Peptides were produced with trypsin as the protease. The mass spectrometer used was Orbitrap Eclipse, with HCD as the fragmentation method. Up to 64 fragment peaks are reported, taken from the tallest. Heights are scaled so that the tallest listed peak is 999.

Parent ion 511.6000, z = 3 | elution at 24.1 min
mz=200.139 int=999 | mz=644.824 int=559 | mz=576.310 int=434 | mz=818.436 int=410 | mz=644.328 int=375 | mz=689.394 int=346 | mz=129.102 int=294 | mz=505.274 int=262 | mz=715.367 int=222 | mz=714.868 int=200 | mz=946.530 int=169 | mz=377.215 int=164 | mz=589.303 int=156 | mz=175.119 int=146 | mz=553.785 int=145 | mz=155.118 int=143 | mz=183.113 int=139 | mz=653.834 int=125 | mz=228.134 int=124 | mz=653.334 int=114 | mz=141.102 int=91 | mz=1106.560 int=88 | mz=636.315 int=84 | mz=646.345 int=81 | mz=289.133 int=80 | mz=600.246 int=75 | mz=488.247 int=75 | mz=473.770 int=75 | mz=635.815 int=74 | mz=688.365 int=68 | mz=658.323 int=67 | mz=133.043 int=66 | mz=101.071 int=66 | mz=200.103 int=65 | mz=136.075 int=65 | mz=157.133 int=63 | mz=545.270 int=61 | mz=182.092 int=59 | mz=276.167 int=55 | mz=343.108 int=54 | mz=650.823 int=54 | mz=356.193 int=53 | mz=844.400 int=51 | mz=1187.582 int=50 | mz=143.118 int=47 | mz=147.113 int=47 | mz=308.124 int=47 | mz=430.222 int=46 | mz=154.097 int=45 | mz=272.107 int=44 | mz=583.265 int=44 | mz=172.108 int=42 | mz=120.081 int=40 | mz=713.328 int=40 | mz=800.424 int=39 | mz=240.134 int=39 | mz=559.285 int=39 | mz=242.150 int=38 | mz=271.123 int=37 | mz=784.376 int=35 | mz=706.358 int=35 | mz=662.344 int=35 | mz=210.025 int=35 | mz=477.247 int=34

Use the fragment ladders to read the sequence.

With m/z 511.6000 and charge 3+, the precursor has a neutral mass of 1531.778 Da.

y ladder, starting at 19.018 for water plus a proton, read from the C-terminus:
y1 175.119: +156.101 = R
y2 276.167: +101.048 = T
y3 377.215: +101.048 = T
y4 505.274: +128.059 = Q
y5 576.310: +71.036 = A
y6 689.394: +113.084 = L/I
y7 818.436: +129.042 = E
y8 946.530: +128.094 = K
y9 1106.560: +160.030 = C(+57.02)
What is left from the last y ion to MH+: 426.23 = a gap of unknown composition

b ladder (N-terminus first), start = proton (1.007):
b2 228.134: +227.127 = a gap that fits A + R, or L/I + N, or Q + V (order open)
b3 356.193: +128.059 = Q
b? 844.400: +488.207 = a gap of unknown composition

b 356.193 plus y 1106.560 differs from the neutral mass plus two protons by 71.04 = A

Together the steps give (227.127 Da)QAC[Carbamidomethyl]KELAQTTR, with each open stretch written as its mass. L = Leu or Ile.

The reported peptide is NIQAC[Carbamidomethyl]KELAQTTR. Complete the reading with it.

Gap 227.127 -> NI (227.127)
Peptide mass: 1531.778 Da (calculated).

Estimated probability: 99%
Fragment ions: y1 (175.12), y2 (276.17), y3 (377.22), y4 (505.27), y5 (576.31), y6 (689.39), y7 (818.44), y8 (946.53), y8^2 (473.77), y9 (1106.56), y9^2 (553.79), y10^2 (589.30), y11^2 (653.33), b2 (228.13), b3 (356.19), b7 (844.40), y4-NH3 (488.25), y5-NH3 (559.29), y7-H2O (800.42), y9-NH3^2 (545.27), y11-H2O^2 (644.33), y11-NH3^2 (644.82), a2 (200.14), internal QA-CO (172.11), internal QA (200.10), internal IQ (242.15), internal C[Carbamidomethyl]K (289.13), Imm-Q (101.07), Imm-C(cam) (133.04), y11^2 13C (653.83)